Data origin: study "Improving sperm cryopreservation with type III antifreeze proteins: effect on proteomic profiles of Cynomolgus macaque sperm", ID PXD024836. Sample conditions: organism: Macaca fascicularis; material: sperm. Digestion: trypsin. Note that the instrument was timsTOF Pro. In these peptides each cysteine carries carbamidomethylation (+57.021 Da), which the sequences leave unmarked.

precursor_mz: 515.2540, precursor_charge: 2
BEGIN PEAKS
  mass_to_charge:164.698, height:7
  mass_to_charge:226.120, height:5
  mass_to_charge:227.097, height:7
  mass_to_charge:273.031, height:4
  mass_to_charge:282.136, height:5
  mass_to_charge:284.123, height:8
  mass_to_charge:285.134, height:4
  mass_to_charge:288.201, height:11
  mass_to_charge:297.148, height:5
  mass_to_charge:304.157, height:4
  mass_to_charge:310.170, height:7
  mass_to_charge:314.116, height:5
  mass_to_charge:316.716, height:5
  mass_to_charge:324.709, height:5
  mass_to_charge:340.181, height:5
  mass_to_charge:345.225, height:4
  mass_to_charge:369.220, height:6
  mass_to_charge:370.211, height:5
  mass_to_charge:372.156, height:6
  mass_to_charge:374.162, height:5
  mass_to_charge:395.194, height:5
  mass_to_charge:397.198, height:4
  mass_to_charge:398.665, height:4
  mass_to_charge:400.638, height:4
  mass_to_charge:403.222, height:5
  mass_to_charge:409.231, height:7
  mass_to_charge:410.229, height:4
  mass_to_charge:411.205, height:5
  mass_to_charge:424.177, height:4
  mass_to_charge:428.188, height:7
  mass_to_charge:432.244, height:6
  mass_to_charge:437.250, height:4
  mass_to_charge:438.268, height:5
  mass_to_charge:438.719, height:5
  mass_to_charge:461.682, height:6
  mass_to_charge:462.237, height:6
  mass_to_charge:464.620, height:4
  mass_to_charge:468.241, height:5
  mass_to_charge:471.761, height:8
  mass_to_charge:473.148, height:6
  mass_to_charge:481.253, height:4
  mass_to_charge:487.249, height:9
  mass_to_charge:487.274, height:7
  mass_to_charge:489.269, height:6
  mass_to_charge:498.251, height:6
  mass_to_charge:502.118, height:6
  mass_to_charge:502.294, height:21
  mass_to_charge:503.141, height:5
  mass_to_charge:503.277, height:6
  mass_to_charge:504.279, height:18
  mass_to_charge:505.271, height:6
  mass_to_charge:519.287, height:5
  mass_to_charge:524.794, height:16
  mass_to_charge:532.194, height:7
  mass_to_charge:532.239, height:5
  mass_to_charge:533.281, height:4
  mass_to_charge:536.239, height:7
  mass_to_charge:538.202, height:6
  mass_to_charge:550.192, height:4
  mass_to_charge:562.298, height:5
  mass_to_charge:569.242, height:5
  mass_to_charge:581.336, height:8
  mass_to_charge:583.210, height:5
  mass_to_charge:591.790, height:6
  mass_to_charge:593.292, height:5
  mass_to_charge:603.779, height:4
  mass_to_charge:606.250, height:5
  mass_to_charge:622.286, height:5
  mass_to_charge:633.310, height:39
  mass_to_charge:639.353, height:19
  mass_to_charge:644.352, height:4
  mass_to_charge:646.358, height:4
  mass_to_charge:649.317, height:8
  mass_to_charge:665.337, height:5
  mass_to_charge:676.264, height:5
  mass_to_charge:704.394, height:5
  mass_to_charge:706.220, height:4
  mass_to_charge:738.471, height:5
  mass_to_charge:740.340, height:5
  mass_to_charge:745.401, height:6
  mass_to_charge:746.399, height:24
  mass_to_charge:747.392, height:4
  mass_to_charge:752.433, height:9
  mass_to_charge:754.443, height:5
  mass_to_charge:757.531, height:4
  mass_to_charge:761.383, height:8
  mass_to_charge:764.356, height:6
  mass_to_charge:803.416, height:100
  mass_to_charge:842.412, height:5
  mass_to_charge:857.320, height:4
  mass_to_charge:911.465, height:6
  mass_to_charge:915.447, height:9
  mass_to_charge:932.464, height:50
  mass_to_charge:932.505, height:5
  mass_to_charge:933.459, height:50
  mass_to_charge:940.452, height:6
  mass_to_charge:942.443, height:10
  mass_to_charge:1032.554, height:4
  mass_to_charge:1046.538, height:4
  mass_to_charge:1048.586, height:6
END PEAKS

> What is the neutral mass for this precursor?
1028.493 Da, from (m/z − 1.00728) × 2.

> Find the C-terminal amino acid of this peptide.
That is arginine (R).

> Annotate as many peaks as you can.
304.157 (y2 +ER); 504.279 (y4 +LS); 633.310 (y5 +E); 746.399 (y6 +L); 803.416 (y7 +G); 932.464 (y8 +E); 227.097 (b2 +PE); 284.123 (b3 +G); 397.198 (b4 +L); 374.162 (y3-NH3); 487.249 (y4-NH3); 915.447 (y8-NH3); 933.459 (y8+i)

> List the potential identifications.
1. PEGLELSER 90%